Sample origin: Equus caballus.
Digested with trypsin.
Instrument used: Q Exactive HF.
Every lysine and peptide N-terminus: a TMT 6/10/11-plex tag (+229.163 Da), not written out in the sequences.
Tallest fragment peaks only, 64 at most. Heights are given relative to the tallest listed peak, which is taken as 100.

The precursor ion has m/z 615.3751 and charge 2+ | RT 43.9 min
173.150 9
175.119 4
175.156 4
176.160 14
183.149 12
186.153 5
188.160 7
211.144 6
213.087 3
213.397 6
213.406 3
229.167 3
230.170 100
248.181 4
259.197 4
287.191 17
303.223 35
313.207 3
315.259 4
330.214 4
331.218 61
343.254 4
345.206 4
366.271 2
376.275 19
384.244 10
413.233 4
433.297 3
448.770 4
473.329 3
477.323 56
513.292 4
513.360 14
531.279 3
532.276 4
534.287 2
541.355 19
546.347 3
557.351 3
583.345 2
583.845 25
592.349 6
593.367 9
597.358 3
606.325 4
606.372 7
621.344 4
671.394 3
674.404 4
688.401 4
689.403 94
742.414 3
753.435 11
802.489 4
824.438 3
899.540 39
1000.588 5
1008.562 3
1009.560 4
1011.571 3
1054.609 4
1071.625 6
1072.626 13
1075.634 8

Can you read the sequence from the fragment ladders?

Precursor at m/z 615.3751 and 2+, hence neutral mass 1228.736 Da.

y series, read from the C-terminus, starting from water plus a proton (19.018):
y1 376.275: +357.257 = K(+229.16)
y2 477.323: +101.048 = T
y3 592.349: +115.026 = D
y4 689.403: +97.054 = P
y5 802.489: +113.086 = L/I
y6 899.540: +97.051 = P
End of the y ladder to MH+: 330.20 = T with the terminal +229.16

The b ladder begins at 1.007 (a proton) and is read from the N-terminus:
b1 331.218: +330.211 = T with the terminal +229.16
b3 541.355: +210.137 = possibly L/I + P (order not shown)
b5 753.435: +212.080 = possibly D + P (order not shown)
The last b ion falls 458.30 short of MH+ minus water, which corresponds to possibly K(+229.16) + T (order not shown)

The match is TPIPDTK (calculated mass 1228.743 Da). The masses do not tell L from I, so that choice is not read from the ladders.

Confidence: 0.99
Fragment ions: 376.275 (y1), 477.323 (y2), 592.349 (y3), 689.403 (y4), 345.206 (y4^2), 802.489 (y5), 899.540 (y6), 331.218 (b1), 541.355 (b3), 753.435 (b5), 671.394 (y4-18), 303.223 (a1), 513.360 (a3), 606.372 (p-18^2), 183.149 (int(PI-28)), 211.144 (int(PI)), 213.087 (int(PD)), 230.170 (intact tag)